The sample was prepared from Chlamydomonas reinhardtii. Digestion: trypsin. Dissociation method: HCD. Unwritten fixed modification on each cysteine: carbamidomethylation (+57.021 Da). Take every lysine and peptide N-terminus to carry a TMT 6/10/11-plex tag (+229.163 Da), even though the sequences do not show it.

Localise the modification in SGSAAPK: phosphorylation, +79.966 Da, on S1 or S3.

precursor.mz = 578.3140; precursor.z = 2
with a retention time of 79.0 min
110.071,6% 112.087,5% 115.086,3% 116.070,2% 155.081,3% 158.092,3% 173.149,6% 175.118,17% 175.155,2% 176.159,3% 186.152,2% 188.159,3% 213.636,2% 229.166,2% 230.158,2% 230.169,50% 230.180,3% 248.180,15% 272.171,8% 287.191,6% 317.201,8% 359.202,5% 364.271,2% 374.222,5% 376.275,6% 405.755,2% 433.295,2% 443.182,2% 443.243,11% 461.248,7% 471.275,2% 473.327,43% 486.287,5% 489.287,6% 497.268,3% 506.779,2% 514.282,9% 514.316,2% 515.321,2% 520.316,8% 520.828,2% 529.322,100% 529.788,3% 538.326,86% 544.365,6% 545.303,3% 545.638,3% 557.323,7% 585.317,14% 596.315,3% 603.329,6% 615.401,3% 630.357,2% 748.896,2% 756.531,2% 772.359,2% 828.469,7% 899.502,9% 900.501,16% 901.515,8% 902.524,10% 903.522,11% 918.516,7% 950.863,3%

Take b1 at 317.201 and b2 at 374.222: this evidence fits S3 and not S1. The modification is placed on S3, which gives SGS(ph)AAPK.

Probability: 0.99
Fragment annotation:
mz,ion
529.322,parent-H3PO4++
230.169,cleaved tag
473.327,y2
585.317,b5-H3PO4
443.243,b3-H3PO4
514.282,b4-H3PO4
317.201,b1
376.275,y1
544.365,y3
374.222,b2
615.401,y4